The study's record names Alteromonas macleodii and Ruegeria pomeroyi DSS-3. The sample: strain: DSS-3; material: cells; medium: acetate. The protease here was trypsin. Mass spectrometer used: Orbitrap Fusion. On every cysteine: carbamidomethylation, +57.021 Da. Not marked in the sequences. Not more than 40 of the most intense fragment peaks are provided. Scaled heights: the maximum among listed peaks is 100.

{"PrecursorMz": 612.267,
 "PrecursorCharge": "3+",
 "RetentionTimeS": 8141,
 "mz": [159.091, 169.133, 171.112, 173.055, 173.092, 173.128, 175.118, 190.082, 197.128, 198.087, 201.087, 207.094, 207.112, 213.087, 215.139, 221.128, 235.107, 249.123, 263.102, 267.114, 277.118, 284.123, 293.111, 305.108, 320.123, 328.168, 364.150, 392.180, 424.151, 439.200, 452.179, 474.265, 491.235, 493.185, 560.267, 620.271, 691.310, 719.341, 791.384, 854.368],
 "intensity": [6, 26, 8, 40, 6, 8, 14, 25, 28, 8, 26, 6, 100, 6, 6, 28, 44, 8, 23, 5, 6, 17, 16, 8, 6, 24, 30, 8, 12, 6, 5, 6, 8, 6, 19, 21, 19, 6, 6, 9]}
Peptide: SFEPVMYEVAETFDGN
Probability: 0.99
Modified residues: none; Elemental formula: C82H115N17O29S; Calculated monoisotopic mass: 1833.7767 Da; Species: Ruegeria pomeroyi; Observed mass: 1833.779 Da; Order not shown by the fragments: S1-F2, P4-V5, E8-T12, G15-N16
Labelled peaks: 207.112: a2, 235.107: b2, 173.055: y2-NH3, 364.150: b3, 197.128: internal PV, 221.128: internal TF-CO, 201.087: internal AE, 169.133: internal PV-CO, 190.082: y2, 328.168: internal PVM, 263.102: internal FD, 620.271: internal PVMYE, 691.310: b6, 560.267: b5, 293.111: internal YE, 424.151: internal MYE, 854.368: b7, 305.108: y3, 491.235: internal PVMY, 392.180: internal YEV, 249.123: internal TF, 171.112: internal VA, 719.341: internal PVMYEV, 173.092: internal AE-CO, 320.123: internal FDG, 277.118: internal FE, 452.179: y4